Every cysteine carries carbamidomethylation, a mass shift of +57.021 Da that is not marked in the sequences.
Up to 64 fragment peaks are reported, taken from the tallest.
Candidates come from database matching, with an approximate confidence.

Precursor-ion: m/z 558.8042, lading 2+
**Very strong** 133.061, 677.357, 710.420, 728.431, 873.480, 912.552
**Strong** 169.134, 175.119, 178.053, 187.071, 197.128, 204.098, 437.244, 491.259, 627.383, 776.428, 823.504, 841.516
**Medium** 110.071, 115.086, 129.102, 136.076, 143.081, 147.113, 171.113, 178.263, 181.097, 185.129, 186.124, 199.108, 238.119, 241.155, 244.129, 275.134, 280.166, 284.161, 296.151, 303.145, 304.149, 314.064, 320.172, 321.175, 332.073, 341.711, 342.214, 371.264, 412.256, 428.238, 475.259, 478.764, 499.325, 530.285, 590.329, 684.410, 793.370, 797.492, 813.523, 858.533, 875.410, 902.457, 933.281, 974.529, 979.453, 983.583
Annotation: y1 +R (175.12) | y4 +TSQ (491.26) | y5 +V (590.33) | y6 +S (677.36) | y7 +V (776.43) | y8 +P (873.48) | y8^2 (437.24) | y9 +T (974.53) | b2 +AA (143.08) | b3 +T (244.13) | y8-H2O^2 (428.24) | y9-H2O^2 (478.76) | a2 (115.09) | int(PVS) (284.16)
Peptide call: AATPVSVTSQR, probability 99%
Formula: C46H81N15O17; Intensity explained: 31%; Protein match: Transcription initiation factor TFIID subunit 9B (Taf9b, Q6NZA9); Position in protein: 170-180; Taxon: Mus musculus; Precursor neutral mass: 1115.594 Da

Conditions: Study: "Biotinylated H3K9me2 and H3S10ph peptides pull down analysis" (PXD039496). This one is from Mus musculus. Mouse spermatogonial stem cells were differentiated in vitro for 48 h by co-culture with testicular somatic cells, and lysates were used for pull-down with biotinylated histone H3 peptides. Unmodified H3, H3K9me2 and H3S10ph peptide baits (three replicates each) were compared to identify modification-specific binding proteins. The sample: strain: EGFP-SSC cell line; material: spermatogonial stem cell lysate; treatment: H3S10ph peptide bait; time: 48 h differentiation co-culture; extract: biotin-streptavidin peptide pull-down, on-bead digest. Peptides were produced with trypsin as the protease. Acquisition instrument: Orbitrap Fusion Lumos. Fragments with a clear isotope pattern were recalculated as singly charged ions.